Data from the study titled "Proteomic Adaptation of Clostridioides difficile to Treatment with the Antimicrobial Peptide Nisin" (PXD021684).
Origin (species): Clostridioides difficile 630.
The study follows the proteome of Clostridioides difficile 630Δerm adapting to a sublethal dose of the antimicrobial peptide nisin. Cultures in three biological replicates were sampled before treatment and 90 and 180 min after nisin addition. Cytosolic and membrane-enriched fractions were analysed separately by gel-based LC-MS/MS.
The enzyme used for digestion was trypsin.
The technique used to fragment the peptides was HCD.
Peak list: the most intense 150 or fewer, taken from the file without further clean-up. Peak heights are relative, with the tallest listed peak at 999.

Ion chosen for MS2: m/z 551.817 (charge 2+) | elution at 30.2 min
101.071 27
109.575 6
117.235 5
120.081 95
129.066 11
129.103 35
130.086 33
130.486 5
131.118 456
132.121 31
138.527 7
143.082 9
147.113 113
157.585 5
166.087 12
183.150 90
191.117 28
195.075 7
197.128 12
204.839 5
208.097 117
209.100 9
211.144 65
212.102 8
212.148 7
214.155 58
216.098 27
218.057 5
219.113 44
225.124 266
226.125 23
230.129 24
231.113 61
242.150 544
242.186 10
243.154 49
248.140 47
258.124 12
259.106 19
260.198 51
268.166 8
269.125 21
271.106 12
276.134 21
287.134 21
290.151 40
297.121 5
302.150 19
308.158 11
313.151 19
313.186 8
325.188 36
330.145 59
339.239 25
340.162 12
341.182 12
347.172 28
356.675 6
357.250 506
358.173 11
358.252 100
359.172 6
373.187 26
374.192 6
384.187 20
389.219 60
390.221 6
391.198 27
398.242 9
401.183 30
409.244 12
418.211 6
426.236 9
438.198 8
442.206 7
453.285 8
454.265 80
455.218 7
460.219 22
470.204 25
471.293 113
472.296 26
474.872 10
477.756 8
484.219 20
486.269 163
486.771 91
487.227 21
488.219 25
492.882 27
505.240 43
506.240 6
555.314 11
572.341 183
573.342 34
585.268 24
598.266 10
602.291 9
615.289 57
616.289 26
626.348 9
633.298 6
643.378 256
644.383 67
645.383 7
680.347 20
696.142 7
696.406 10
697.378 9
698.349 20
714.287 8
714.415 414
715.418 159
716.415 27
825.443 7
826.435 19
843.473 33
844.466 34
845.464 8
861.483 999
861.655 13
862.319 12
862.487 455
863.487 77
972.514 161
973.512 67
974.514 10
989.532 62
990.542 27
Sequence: IQFAATNPIK (prob. 0.99)
Backbone bonds with an ion: 8 of 9 | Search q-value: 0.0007 | Source protein: Magnesium-transporting ATPase, P-type 1 (mgtA, Q180M0) | Order not fixed by the main ion series: I1-Q2
Interpreted peaks:
  147.113 y1
  260.198 y2
  357.250 y3
  471.293 y4
  572.341 y5
  643.378 y6
  714.415 y7
  861.483 y8
  242.150 b2
  389.219 b3
  129.103 y1-H2O
  130.086 y1-NH3
  242.186 y2-H2O
  339.239 y3-H2O
  453.285 y4-H2O
  454.265 y4-NH3
  555.314 y5-NH3
  626.348 y6-NH3
  313.186 y6-H2O 2+
  696.406 y7-H2O
  843.473 y8-H2O
  972.514 y9-NH3
  486.269 y9-H2O 2+
  225.124 b2-NH3
  214.155 a2
  143.082 int(AA)
  183.150 int(PI-CO)
  191.117 int(FA-CO)
  211.144 int(PI)
  212.102 int(NP)
  216.098 int(TN)
  219.113 int(FA)
  248.140 int(QF-CO)
  269.125 int(ATN-H2O)
  276.134 int(QF)
  287.134 int(ATN)
  290.151 int(FAA)
  313.151 int(TNP)
  325.188 int(NPI)
  347.172 int(QFA)
  358.173 int(AATN)
  384.187 int(ATNP)
  391.198 int(FAAT)
  418.211 int(QFAA)
  426.236 int(TNPI)
  101.071 immonium Q
  120.081 immonium F
  212.148 int(PI) 13C
  226.125 b2-NH3 13C
  243.154 b2 13C
  358.252 y3 13C
  359.172 int(AATN) 13C
  390.221 b3 13C
  472.296 y4 13C
  486.771 y9-H2O 2+ 13C
  573.342 y5 13C
  644.383 y6 13C
  645.383 y6 13C2
  715.418 y7 13C
  716.415 y7 13C2
  862.487 y8 13C
  863.487 y8 13C2
  973.512 y9-NH3 13C
  974.514 y9-NH3 13C2